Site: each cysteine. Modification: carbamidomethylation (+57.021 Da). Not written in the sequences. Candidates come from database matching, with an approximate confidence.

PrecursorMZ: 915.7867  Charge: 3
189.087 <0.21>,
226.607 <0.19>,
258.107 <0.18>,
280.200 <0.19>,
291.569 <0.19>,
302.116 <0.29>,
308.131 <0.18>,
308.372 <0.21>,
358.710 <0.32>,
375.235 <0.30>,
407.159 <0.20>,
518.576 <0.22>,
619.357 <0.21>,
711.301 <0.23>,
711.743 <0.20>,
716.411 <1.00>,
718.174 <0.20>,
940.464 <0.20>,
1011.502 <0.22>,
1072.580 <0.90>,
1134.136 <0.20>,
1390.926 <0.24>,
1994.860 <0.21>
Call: TSMSPSLLQEAIDNGEGTPTPMLSIR (60%)
Assigned peaks: 189.087: b2, 258.107: internal-QE, 302.116: b3-H2O, 358.710: y6++, 375.235: y3, 407.159: b4, 619.357: y5, 716.411: y6, 1072.580: y10

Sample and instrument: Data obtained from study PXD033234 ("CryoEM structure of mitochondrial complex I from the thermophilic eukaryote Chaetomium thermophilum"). This one is from Thermochaetoides thermophila. Recorded for this sample: material: purified mitochondrial complex I. Cleavage enzyme: trypsin. These are HCD spectra acquired on Orbitrap Fusion Lumos.